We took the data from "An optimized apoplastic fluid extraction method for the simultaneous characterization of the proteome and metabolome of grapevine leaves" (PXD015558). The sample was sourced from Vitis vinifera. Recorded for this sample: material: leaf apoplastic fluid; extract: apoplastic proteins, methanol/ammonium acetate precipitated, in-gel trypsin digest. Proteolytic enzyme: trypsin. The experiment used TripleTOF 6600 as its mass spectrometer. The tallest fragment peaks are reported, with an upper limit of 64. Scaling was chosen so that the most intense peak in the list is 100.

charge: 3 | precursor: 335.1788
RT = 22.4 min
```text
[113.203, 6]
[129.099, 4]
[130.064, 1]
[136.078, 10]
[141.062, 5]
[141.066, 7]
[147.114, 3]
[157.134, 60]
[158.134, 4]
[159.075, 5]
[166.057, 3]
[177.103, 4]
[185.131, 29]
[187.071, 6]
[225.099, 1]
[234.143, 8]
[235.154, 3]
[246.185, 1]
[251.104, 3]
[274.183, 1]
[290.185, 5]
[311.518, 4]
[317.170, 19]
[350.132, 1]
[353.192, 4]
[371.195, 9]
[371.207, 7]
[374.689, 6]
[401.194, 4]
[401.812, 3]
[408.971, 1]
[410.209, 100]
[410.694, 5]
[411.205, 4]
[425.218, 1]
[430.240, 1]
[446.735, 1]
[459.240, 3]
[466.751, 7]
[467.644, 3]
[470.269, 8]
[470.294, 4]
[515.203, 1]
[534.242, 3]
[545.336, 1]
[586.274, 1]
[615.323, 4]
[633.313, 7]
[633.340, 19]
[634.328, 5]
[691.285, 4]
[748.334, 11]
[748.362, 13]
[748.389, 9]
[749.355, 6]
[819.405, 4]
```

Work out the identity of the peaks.
y7^2 (410.209); a2 (157.134); b2 (185.131); y5 (633.340); y5^2 (317.170); y6 (748.362); imm(Y) (136.078); b4 (371.195); y2 (234.143); y4 (470.269); y3 (371.207); b6 (633.313); y8^2 (466.751); y6^2 (374.689); AD internal (187.071); y6 M+1 (749.355); AD-CO internal (159.075); a2 M+1 (158.134); y3-H2O^2 (177.103); b4-H2O (353.192); y7-H2O^2 (401.194); b6-H2O (615.323); y7 (819.405); y1 (147.114); b5 (534.242); HS internal (225.099); ADY internal (350.132)

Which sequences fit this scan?
ALADYVHSK, 0.99

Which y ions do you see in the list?
y1, y2, y3, y4, y5, y6, y7 and y8.

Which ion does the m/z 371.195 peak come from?
The peak at m/z 371.195 is assigned to b4, which represents the first 4 residues (ALAD), charge 1+.